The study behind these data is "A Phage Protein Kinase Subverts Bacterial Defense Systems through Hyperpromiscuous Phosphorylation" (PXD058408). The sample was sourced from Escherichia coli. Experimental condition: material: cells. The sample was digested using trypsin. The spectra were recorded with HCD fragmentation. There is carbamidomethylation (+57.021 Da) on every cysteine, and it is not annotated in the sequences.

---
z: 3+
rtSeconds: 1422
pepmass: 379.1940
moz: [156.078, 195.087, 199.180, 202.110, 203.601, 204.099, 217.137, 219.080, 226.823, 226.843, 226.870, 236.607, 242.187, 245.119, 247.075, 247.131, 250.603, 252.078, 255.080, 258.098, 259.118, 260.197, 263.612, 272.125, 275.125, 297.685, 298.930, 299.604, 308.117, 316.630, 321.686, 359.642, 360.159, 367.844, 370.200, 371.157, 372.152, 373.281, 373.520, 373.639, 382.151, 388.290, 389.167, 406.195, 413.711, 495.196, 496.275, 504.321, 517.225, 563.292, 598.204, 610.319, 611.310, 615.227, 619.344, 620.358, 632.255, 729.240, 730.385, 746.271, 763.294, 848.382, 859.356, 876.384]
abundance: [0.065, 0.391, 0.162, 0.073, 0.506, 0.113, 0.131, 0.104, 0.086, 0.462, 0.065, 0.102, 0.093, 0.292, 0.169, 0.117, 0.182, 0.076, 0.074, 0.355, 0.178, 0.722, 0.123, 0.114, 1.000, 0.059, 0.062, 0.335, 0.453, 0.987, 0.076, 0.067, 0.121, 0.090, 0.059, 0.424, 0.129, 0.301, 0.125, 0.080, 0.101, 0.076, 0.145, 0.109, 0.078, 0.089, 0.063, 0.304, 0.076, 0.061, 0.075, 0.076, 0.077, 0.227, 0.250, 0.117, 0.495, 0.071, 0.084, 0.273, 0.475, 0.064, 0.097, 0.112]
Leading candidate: HHNQDMIIK, firm, 99%
Elemental formula: C48H78N16O14S
Calculated mass: 1134.5604 Da
Matched intensity: 65%
Bonds covered: 6 of 8
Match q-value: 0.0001
From protein: Ribosome maturation factor RimM (rimM, P0A7X8)
Location: 65-73
Measured neutral mass: 1134.560 Da
Identified fragments: b2 = 275.125, b5++ = 316.630, y2 = 260.197, b5 = 632.255, b6 = 763.294, b5-NH3++ = 308.117, b3-H2O = 371.157, b3++ = 195.087, y4 = 504.321, y3 = 373.281, b6-NH3 = 746.271, y5 = 619.344, b5-NH3 = 615.227, b4-NH3++ = 250.603, b4++ = 259.118, int. DM = 247.075, b3 = 389.167, p-NH3+++ = 373.520, int. DMI = 360.159, a2 = 247.131, b7 = 876.384, int. DM-CO = 219.080, b6++ = 382.151, b7-NH3 = 859.356, y2-H2O = 242.187, int. HNQD = 495.196, y6-NH3 = 730.385, b6-NH3++ = 373.639, b4 = 517.225, a7 = 848.382